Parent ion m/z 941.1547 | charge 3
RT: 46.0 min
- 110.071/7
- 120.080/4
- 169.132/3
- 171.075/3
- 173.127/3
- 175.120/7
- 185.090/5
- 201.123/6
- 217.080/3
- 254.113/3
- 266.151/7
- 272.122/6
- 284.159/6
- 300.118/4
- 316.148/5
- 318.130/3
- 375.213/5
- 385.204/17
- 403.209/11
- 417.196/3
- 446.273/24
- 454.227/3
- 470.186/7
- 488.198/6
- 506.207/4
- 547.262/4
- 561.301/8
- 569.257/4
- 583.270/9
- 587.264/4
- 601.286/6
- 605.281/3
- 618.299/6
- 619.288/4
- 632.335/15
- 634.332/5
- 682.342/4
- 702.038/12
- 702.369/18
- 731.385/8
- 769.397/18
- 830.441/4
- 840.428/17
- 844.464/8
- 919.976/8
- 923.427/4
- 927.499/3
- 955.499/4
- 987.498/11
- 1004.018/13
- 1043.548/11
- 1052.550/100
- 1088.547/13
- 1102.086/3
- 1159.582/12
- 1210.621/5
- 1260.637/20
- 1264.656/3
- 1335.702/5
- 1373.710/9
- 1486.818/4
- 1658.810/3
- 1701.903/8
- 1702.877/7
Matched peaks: 1052.550 -> y21(2+), 446.273 -> y4, 1260.637 -> y12, 769.397 -> y7, 840.428 -> y8, 385.204 -> y7(2+), 632.335 -> y6, 1004.018 -> y20(2+), 1088.547 -> y10, 1159.582 -> y11, 987.498 -> y9, 1043.548 -> y21-H2O(2+), 403.209 -> internal-PPAH, 1373.710 -> y13, 919.976 -> y18(2+), 1701.903 -> y17, 561.301 -> y5, 266.151 -> internal-PPA, 175.120 -> y1, 110.071 -> imm(H), 284.159 -> b3-H2O, 601.286 -> b6-H2O, 201.123 -> b2, 316.148 -> internal-SEV, 955.499 -> y19(2+), 1486.818 -> y14, 300.118 -> internal-TSE-H2O, 120.080 -> imm(F), 619.288 -> b6, 547.262 -> internal-PPAHGS, 417.196 -> internal-TSEV, 1102.086 -> y22(2+), 173.127 -> a2, 318.130 -> internal-TSE, 217.080 -> internal-SE
Likeliest peptide: LSTTSEVPPAHGSALLTATFAHADSALR, probability 99%
Modifications: none | Cleavages seen: 19 of 27 | Stretches of unproven order: L1-S2, T3-E6, G12-A14, S25-L27

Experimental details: Conditions of this sample: run type: standard. Fragmentation technique: HCD. Sample: chemically synthesised peptides.